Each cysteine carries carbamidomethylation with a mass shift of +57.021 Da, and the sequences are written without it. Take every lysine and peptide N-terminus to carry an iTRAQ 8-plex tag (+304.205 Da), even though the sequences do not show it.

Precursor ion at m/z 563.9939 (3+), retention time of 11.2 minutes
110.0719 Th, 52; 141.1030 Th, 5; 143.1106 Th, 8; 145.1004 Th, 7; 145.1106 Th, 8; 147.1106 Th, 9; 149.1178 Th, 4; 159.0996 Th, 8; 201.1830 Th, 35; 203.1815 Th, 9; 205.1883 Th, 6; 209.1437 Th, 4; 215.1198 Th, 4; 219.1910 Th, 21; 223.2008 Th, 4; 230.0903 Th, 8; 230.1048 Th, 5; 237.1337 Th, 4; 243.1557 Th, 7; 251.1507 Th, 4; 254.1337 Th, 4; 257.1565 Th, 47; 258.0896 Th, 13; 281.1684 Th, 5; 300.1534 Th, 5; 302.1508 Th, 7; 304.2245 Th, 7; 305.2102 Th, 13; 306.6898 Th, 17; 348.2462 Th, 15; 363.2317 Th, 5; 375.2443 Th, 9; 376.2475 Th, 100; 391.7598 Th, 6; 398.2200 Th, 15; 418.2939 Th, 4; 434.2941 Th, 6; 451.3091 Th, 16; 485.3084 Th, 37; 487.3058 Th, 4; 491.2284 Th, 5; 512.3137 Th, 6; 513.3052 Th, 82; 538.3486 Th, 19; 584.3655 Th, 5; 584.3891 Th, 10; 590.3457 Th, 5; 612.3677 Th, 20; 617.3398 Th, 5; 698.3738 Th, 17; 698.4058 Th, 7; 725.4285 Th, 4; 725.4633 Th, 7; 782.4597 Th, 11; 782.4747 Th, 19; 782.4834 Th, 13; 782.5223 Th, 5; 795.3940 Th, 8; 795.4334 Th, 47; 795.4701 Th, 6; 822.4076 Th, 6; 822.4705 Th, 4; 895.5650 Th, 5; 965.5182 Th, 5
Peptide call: AHVIGIPCSK
Certainty: 99%
Molecular formula: C61[13C]14H128N20[15N]2O19S; Mass error: -15.3 ppm; Intensity explained: 65%; Bonds covered: 9 of 9; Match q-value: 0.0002
Fragment assignments: 451.3091: y(1); 538.3486: y(2); 698.3738: y(3); 795.4334: y(4); 398.2200: y(4)^2; 965.5182: y(6); 376.2475: b(1); 513.3052: b(2); 257.1565: b(2)^2; 612.3677: b(3); 306.6898: b(3)^2; 725.4633: b(4); 363.2317: b(4)^2; 782.4834: b(5); 895.5650: b(6); 434.2941: y(1)-NH3; 348.2462: a(1); 485.3084: a(2); 584.3891: a(3); 237.1337: int HV; 258.0896: int PC; 110.0719: imm. H; 305.2102: cleaved tag

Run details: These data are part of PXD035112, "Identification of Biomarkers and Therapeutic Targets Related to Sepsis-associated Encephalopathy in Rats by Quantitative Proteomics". Material from Rattus norvegicus was analysed. The study looks for brain proteins altered in sepsis-associated encephalopathy in a rat model. Rats got cecal ligation and puncture (CLP) or sham surgery, whole brains were taken 24 h later, and pooled brain lysates from both groups were compared by isobaric-labelled quantitative proteomics. The sample was digested using trypsin. Analysis was carried out on TripleTOF 5600.